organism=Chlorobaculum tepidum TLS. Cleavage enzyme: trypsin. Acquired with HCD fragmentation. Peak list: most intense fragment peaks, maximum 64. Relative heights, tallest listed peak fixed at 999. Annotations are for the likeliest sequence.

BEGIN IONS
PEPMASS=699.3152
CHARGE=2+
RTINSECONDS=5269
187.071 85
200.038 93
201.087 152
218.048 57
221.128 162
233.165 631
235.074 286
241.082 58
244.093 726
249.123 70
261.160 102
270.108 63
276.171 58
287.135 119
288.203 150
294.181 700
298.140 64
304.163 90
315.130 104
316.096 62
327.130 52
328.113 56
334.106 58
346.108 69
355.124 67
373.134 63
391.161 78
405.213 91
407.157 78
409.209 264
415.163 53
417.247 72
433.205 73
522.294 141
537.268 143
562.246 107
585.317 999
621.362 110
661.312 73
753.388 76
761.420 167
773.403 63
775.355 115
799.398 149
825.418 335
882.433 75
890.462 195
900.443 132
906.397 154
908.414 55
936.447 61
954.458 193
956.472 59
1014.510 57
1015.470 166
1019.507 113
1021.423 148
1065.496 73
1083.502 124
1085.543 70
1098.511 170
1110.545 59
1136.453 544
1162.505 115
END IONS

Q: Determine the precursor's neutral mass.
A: Multiplying (m/z − 1.00728) by 2 gives a neutral mass of 1396.616 Da.

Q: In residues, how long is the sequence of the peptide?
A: A total of 13 residues.

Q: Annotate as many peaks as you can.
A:
244.09: b3
276.17: y2-H2O
287.14: a4
294.18: y2
315.13: b4
316.10: EGM[+15.9949]-H2O internal
334.11: EGM[+15.9949] internal
373.13: GDAE internal
409.21: y3
522.29: y4
621.36: y5
761.42: y7-CH4SO
825.42: y7
890.46: y8-CH4SO
936.45: y8-H2O
954.46: y8
1019.51: y9-CH4SO
1065.50: y9-H2O
1083.50: y9

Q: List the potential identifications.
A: AGDAEEGM[+15.9949]VIDFK (confidence 99%)
Probable second peptide in the scan: FIDDMNVEEER (2+, m/z 698.80): b2 261.16, y2 304.16, y3 433.21, y4 562.25, y5 661.31, y6 775.36, y7 906.40, y8 1021.42, y9 1136.45